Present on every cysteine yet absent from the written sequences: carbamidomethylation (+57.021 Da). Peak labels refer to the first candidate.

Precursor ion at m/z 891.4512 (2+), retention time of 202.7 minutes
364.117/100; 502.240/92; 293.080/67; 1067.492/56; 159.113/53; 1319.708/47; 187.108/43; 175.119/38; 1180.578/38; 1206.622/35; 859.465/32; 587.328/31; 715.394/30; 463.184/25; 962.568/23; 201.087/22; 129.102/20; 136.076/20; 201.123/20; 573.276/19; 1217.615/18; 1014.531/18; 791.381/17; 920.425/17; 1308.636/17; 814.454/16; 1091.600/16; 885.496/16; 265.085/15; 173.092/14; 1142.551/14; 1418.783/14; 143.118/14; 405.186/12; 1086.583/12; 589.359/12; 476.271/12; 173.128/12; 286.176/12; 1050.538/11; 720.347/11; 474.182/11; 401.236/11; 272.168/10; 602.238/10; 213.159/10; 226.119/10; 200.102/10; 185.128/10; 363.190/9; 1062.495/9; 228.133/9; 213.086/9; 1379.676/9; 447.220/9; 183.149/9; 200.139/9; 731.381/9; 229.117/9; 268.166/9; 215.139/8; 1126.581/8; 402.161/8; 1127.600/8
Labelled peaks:
ion	m/z
y1-H2O	129.10
immonium Y	136.08
a2	265.09
b2	293.08
y3	363.19
b3	364.12
b4	463.18
y4	476.27
y5	589.36
y8	962.57
y9	1091.60
y10	1206.62
y11	1319.71
y12	1418.78
First choice: M(diox)EAVLDEPYILLTDK
Probability correct: 85%
Not ruled out: something else (prob. 15%)
PTMs: dioxidation on M1
Calculated monoisotopic mass: 1780.8805 Da
Backbone bonds with an ion: 9 of 14
Measured neutral mass: 1780.888 Da

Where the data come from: Experimental condition: organism: Synechococcus; treatment: uninfected. Protein cleavage by trypsin. Fragmentation was carried out by HCD, with Q Exactive as the instrument.